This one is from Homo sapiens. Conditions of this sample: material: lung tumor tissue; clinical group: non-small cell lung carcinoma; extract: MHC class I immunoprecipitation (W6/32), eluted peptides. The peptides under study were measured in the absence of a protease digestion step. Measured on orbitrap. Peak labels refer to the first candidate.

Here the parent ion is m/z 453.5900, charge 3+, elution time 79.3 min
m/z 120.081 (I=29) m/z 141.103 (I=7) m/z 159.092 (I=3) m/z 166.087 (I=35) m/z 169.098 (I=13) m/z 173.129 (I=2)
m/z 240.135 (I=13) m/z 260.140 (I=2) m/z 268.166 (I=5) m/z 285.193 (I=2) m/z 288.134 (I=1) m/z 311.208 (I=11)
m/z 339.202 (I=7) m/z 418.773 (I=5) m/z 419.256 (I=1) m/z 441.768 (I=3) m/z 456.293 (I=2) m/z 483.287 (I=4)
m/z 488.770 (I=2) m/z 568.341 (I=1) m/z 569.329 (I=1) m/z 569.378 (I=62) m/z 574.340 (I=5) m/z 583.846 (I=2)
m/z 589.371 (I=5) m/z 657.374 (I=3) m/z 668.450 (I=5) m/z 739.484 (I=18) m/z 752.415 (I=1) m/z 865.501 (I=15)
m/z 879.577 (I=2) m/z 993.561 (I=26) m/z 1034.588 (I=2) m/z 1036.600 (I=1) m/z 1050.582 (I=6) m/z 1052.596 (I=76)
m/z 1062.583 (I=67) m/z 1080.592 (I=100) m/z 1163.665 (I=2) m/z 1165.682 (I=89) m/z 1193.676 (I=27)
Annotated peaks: y1 (166.087), b2 (169.098), b7 (752.415), b8 (865.501), b9 (993.561), b10 (1080.592), b11 (1193.676), b9-NH3^2+ (488.770), b10-H2O (1062.583), a2 (141.103), a10 (1052.596), a11 (1165.682), imm. F (120.081)
Putative peptide: APRRPSSLQSLF
Reliability: near certain
Mods: none
Elemental formula: C60H99N19O17
Theoretical neutral mass: 1357.7466 Da
Precursor mass error: +1.1 ppm
Backbone bonds with an ion: 6 of 11
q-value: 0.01
Protein match: Homeobox protein cut-like 1 (CUX1, P39880)
Position in protein: 1449-1460
Further peaks fit a co-eluting peptide: APAVPALRL (2+, m/z 454.29): b3 (240.135), b4 (339.202), y5 (569.378), y6 (668.450), y7 (739.484)